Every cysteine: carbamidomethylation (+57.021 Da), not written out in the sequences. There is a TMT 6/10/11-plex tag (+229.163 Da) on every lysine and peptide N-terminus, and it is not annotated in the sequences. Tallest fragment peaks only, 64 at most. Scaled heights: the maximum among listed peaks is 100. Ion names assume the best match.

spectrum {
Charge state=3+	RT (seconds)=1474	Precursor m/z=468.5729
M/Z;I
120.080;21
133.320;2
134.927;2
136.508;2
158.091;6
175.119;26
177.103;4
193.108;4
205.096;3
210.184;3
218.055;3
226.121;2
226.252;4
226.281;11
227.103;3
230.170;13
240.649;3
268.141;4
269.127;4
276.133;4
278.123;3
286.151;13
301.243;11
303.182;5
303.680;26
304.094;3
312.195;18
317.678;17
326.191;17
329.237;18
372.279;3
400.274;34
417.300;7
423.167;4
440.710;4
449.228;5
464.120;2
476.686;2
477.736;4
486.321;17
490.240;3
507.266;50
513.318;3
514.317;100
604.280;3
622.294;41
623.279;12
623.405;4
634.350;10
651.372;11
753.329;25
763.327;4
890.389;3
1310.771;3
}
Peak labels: 175.119 (y1); 303.182 (y2); 507.266 (y4); 622.294 (y5); 753.329 (y6); 890.389 (y7); 329.237 (b1); 400.274 (b2); 514.317 (b3); 651.372 (b4); 326.191 (b4++); 449.228 (b6++); 477.736 (b7++); 158.091 (y1-NH3); 286.151 (y2-NH3); 490.240 (y4-NH3); 604.280 (y5-H2O); 634.350 (b4-NH3); 317.678 (b4-NH3++); 440.710 (b6-NH3++); 301.243 (a1); 372.279 (a2); 486.321 (a3); 177.103 (internal-GF-CO); 205.096 (internal-GF); 276.133 (internal-FQ); 304.094 (internal-MDG); 120.080 (Imm-F); 230.170 (intact tag)
Putative peptide: VANHMDGFQR
Reliability: firm
Competing matches: n/a
Chemical formula: C57[13C]4H95N18[15N]O17S; Precursor mass error: -0.7 ppm; Share of listed intensity explained: 78%; Bonds covered: 9 of 9; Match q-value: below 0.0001; Organism: Homo sapiens

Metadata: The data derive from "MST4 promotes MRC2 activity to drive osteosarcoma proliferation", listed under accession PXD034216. Derived from Homo sapiens. Sample details: strain: SaOS-2; material: osteosarcoma cells; tmt mix: MST4 overexpression and empty vector control, three replicates each. The peptides come from proteins digested with trypsin. Instrument: Orbitrap Fusion; fragmentation: HCD.